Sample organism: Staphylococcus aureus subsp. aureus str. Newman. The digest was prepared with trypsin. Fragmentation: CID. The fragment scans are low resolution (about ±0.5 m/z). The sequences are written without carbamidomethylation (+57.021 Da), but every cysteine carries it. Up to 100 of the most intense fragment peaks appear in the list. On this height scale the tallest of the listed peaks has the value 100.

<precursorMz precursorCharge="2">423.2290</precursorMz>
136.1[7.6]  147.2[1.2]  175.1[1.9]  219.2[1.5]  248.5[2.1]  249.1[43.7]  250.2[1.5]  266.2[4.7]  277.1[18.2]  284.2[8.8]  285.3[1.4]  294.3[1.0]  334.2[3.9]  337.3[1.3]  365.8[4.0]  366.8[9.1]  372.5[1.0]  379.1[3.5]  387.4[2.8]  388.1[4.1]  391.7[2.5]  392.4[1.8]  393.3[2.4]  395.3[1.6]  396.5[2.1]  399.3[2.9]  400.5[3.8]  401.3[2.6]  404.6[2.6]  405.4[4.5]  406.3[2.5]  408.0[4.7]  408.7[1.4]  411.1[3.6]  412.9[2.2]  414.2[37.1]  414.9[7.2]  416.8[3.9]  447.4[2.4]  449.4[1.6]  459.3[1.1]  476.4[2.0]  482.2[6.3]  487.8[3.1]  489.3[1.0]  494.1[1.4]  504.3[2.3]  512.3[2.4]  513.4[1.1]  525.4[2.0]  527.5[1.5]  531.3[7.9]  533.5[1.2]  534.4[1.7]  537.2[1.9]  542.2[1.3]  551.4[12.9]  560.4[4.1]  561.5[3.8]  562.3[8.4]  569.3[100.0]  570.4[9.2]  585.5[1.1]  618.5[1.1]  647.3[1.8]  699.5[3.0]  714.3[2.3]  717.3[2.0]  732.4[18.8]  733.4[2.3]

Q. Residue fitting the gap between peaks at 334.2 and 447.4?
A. The step is 113.2; leucine or isoleucine (L/I) has residue mass 113.1 and matches it.

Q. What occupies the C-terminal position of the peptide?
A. K, lysine.

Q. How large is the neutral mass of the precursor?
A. From (m/z − 1.00728) × 2 we get 844.443 Da.

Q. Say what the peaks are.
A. imm. Y at 136.1; a(2) at 249.1; y(2)-H2O at 266.2; b(2) at 277.1; y(2) at 284.2; b(3) at 334.2; y(6)(2+) at 366.8; y(3) at 399.3; p-H2O(2+) at 414.2; b(4) at 447.4; y(4) at 512.3; y(5)-H2O at 551.4; b(5) at 562.3; y(5) at 569.3; y(5) M+1 at 570.4; b(6) at 699.5; y(6)-H2O at 714.3; y(6) at 732.4; y(6) M+1 at 733.4

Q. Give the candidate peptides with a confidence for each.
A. IYGLDHK
How sure: almost certain, 99%
Could also be: none in contention

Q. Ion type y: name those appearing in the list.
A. y2, y3, y4, y5 and y6.